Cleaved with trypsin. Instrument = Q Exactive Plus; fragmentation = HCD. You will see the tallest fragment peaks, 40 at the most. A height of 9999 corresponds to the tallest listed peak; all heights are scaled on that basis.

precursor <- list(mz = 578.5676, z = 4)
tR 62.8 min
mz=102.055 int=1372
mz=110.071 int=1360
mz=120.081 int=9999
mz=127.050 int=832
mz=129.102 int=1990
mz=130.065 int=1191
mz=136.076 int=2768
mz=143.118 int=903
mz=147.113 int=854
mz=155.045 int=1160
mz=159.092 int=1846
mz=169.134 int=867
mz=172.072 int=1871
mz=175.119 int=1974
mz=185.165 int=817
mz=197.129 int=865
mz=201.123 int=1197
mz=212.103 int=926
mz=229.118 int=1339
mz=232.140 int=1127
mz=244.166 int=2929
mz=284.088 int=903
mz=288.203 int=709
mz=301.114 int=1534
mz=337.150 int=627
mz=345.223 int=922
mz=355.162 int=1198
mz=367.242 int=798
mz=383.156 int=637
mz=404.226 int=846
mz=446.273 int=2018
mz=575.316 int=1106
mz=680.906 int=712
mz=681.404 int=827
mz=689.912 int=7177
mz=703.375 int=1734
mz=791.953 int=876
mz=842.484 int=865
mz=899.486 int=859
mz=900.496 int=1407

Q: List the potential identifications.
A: GNEVLDTGFPIRIPVGAETLGR - 0.99

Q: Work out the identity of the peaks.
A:
175.119 y1
232.140 y2
345.223 y3
446.273 y4
575.316 y5
703.375 y7
899.486 y9
689.912 y13²⁺
791.953 y15²⁺
842.484 y16²⁺
172.072 b2
301.114 b3
680.906 y13-H2O²⁺
681.404 y13-NH3²⁺
155.045 b2-NH3
284.088 b3-NH3
383.156 b4-NH3
169.134 internal-PV-CO
197.129 internal-PV
201.123 internal-EV-CO
229.118 internal-EV
367.242 internal-PIR
102.055 immonium E
120.081 immonium F